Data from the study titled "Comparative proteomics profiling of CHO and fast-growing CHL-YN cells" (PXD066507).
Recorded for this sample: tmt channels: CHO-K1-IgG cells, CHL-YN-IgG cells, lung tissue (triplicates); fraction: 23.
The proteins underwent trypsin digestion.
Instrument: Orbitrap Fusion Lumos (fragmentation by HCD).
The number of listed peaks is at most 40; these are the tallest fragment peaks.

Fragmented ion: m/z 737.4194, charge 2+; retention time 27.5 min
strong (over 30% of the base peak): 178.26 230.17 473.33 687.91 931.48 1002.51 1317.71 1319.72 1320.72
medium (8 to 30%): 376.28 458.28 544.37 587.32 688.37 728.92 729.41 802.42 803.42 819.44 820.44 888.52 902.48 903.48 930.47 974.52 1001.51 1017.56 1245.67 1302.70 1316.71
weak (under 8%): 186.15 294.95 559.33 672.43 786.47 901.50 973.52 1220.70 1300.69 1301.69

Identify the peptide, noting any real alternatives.
- (tmt)-K(succ)ETNQAPK(tmt) (prob. 0.90)

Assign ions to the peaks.
whole tag (230.17), y1 (376.28), b1 (458.28), y2 (473.33), y3 (544.37), a2 (559.33), b2 (587.32), y4 (672.43), b3 (688.37), y5 (786.47), b4 (802.42), a5 (902.48), b5 (930.47), a6 (973.52), b6 (1001.51)

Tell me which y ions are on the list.
y1, y2, y3, y4 and y5.

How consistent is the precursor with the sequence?
From the calculated m/z, 737.4193, an error of +0.1 ppm follows.